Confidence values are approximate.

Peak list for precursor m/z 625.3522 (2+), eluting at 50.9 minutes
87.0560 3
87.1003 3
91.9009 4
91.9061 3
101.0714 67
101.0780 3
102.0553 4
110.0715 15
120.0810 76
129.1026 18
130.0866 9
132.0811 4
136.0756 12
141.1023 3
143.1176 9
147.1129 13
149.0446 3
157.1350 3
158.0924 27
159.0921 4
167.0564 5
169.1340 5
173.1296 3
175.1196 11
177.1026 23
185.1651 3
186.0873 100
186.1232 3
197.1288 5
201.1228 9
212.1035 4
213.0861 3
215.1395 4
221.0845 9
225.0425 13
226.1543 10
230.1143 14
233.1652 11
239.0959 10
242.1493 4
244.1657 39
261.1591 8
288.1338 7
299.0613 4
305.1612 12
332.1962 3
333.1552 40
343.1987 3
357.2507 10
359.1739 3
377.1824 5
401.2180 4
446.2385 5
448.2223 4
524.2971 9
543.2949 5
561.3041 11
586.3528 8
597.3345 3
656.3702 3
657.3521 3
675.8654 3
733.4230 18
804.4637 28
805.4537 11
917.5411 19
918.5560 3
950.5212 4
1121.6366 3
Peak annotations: 147.11 y1, 244.17 y2, 357.25 y3, 586.35 y5, 733.42 y6, 804.46 y7, 917.54 y8, 1121.64 y10, 186.09 b2, 333.16 b3, 446.24 b4, 129.10 y1-H2O, 130.09 y1-NH3, 226.15 y2-H2O, 524.30 y9-NH3 2+, 101.07 a1, 158.09 a2, 305.16 a3, 212.10 int TQ-H2O, 230.11 int TQ, 233.17 int FL-CO, 242.15 int QL, 261.16 int FL, 332.20 int FLA, 343.20 int TQL, 359.17 int FTQ-H2O, 377.18 int FTQ, 448.22 int AFTQ, 120.08 Imm-F
Ranking: {"(+57.02)-AGFLAFTQLPK": "high"}
PTMs: carbamidomethylation on the N-terminus | Theoretical neutral mass: 1248.6867 Da | Precursor error: +2.5 ppm | Organism: Homo sapiens | Order not shown by the fragments: T7-Q8

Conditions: Taxon: Homo sapiens. Sample details: strain: HEK293T; material: cells; treatment: paclitaxel (mitotic arrest); time: mitosis; medium: DMEM with 10% fetal bovine serum; extract: anti-FLAG immunoprecipitation, in-gel digest. The proteins had been digested by trypsin. Precursors were fragmented using HCD; instrument: Q Exactive HF.